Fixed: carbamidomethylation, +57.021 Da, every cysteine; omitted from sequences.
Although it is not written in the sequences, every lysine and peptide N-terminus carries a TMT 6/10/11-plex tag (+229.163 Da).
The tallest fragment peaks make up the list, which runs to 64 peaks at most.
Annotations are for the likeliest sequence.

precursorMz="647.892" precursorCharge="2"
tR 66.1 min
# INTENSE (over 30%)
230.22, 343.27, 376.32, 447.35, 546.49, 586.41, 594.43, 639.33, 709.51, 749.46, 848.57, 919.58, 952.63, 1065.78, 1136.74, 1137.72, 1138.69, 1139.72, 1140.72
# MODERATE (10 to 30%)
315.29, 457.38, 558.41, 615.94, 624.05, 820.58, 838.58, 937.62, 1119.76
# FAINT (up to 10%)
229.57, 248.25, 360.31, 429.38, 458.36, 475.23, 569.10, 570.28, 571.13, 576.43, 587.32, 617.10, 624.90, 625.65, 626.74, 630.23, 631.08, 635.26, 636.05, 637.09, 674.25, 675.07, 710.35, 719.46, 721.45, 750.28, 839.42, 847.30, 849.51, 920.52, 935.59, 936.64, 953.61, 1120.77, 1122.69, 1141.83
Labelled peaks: a1+ (315.29), b1+ (343.27), y1+ (376.32), y2+ (447.35), b2+ (457.38), b2+ isotope (458.36), y3+ (546.49), a3+ (558.41), b3+ (586.41), b3+ isotope (587.32), precursor-H2O++ (639.33), y4+ (709.51), y4+ isotope (710.35), a4+ (721.45), b4+ (749.46), b4+ isotope (750.28), y5-H2O+ or a5+ (820.58), y5+ (838.58), y5+ isotope (839.42), b5+ (848.57), b5+ isotope (849.51), b6+ (919.58), b6+ isotope (920.52), y6-NH3+ (935.59), y6-NH3+ isotope (936.64), y6+ (952.63), y6+ isotope (953.61)
Possible peptides:
1) LNEYVAK (confidence 99%)
Mods: only the fixed ones; Elemental formula: C54[13C]8H101N11[15N]2O16; Intensity explained: 60%; Protein match: Leukocyte surface antigen CD53 (CD53, P19397); Position in protein: 110-116; Species: Homo sapiens; Neutral mass: 1293.769 Da; Residues the ladder does not order: none

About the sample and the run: The sample was sourced from Homo sapiens. Proteins were digested with trypsin. The mass spectrometer used was Orbitrap Fusion Lumos, with CID as the fragmentation method. Fragments were measured at unit resolution, so match them within 0.5 m/z.